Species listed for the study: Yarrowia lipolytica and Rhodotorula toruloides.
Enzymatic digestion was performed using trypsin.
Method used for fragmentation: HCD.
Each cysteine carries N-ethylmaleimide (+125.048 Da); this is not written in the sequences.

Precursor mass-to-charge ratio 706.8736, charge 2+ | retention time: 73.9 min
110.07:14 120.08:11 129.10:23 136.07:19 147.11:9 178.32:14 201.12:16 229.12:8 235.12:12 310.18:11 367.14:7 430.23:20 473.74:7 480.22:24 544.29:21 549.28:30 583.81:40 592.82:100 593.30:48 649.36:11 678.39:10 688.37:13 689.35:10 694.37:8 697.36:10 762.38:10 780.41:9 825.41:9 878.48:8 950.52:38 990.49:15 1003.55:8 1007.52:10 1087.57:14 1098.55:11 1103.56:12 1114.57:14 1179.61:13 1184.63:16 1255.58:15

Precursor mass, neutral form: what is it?
In daltons, 1411.733, from (m/z − 1.00728) × 2.

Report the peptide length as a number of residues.
Residues: 12.

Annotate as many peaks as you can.
  147.11 y1 +K
  310.18 y2 +Y
  780.41 y6
  950.52 y8 +GL
  1087.57 y9 +H
  544.29 y9²⁺
  1184.63 y10 +P
  592.82 y10²⁺
  649.36 y11²⁺ +L
  229.12 b2 +DL
  990.49 b9
  1103.56 b10 +I
  129.10 y1-H2O
  583.81 y10-H2O²⁺
  201.12 a2
  235.12 int. PH
  110.07 imm H
  136.07 imm Y

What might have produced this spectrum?
1) DLPHGLLEDIYK (0.99)